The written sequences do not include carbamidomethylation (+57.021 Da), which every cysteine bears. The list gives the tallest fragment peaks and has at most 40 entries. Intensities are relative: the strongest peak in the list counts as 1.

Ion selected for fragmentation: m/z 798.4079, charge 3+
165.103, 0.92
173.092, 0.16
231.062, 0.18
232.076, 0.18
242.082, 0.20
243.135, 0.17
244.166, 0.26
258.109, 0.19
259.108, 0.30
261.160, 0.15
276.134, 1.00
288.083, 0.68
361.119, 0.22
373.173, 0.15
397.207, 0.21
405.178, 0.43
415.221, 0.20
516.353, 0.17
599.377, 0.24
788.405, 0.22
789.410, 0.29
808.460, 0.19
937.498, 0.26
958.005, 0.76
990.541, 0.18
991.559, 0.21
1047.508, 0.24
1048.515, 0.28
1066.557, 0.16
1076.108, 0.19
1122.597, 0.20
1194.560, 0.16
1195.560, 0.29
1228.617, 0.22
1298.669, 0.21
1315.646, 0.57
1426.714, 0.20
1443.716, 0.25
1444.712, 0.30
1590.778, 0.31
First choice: FQEITALFQSYQEYEQLKK
Certainty: very strong
Also possible: none
Chemical formula: C111H165N25O34
Monoisotopic mass: 2392.1951 Da
Mass error: +2.8 ppm
Cleavages seen: 9 of 18
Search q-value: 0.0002
Labelled peaks:
ion	m/z
y4	516.353
y6	808.460
y7	937.498
y9	1228.617
y10	1315.646
y11	1443.716
y12	1590.778
b2	276.134
b3	405.178
y8-NH3	1048.515
b2-NH3	259.108
internal EITA	415.221
y11 iso1	1444.712

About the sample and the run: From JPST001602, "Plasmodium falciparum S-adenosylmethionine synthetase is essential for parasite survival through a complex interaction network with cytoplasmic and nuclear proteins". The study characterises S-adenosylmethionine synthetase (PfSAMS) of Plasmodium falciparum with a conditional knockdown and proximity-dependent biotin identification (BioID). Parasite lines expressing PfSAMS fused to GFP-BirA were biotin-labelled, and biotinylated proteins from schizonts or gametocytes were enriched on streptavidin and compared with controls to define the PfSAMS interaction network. Sample details: organism: Plasmodium falciparum; strain: NF54; extract: streptavidin pull-down of biotinylated proteins; method: nanoLC-MS/MS Orbitrap Exploris 480 DDA positive mode. The peptides come from proteins digested with trypsin. Fragmentation = HCD.